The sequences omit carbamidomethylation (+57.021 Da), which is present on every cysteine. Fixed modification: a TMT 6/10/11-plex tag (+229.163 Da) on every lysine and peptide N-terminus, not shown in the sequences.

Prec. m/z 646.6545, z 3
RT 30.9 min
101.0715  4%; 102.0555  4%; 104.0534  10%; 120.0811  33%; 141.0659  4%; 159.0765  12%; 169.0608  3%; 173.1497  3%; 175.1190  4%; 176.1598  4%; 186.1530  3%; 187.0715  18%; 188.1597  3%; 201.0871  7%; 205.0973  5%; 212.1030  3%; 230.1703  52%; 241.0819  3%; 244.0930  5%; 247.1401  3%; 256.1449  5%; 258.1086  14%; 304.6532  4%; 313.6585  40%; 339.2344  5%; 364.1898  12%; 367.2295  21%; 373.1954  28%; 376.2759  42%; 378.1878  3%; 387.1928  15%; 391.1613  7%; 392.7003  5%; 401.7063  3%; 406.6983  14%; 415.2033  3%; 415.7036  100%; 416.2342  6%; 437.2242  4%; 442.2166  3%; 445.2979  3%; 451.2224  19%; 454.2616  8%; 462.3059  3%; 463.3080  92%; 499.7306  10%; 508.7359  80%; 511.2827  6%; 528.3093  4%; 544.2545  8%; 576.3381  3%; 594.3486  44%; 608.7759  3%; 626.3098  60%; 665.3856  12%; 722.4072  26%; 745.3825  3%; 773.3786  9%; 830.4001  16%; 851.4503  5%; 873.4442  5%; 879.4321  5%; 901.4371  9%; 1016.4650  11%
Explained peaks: y1 +K (376.2759); y2 +S (463.3080); y3 +M (594.3486); y4 +A (665.3856); y5 +G (722.4072); y6 +Q[Deamidated] (851.4503); b1 +H (367.2295); b2 +S (454.2616); b3 +G (511.2827); b3(2+) (256.1449); b4 +D (626.3098); b4(2+) (313.6585); b5 +F (773.3786); b5(2+) (387.1928); b6 +G (830.4001); b6(2+) (415.7036); b7 +A (901.4371); b7(2+) (451.2224); b8 +D (1016.4650); b8(2+) (508.7359); b9(2+) +A (544.2545); b10(2+) +Q[Deamidated] (608.7759); y2-18 (445.2979); y3-18 (576.3381); b3-18(2+) (247.1401); b4-18(2+) (304.6532); b5-18(2+) (378.1878); b6-18(2+) (406.6983); b7-18(2+) (442.2166); b8-18(2+) (499.7306); a1 (339.2344); a5 (745.3825); a7 (873.4442); int. AD-28 (159.0765); int. AD (187.0715); int. AQ[Deamidated] (201.0871); int. FG (205.0973); int. GAD (244.0930); int. ADA (258.1086); int. DFGA (391.1613); imm. M (104.0534); imm. F (120.0811); cleaved tag (230.1703)
Best candidate: HSGDFGADAQ[Deamidated]GAMSK
Match confidence: 0.99
Theoretical neutral mass: 1936.9355 Da
Intensity explained: 88%
Bonds covered: 14 of 14
Protein's organism: Mus musculus
Order taken from the database: none

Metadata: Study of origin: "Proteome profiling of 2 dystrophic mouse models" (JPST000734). The sample was obtained from Mus musculus. The sample: strain: C57BL/6 background; material: tibialis anterior muscle; health: mixed: healthy and Duchenne muscular dystrophy models; multiplexed genotypes: wild type, mdx, mdx52 (3 mice each); fraction: IEF fraction 49. Proteins were digested with trypsin. Spectra were acquired by HCD fragmentation; the instrument was Q Exactive.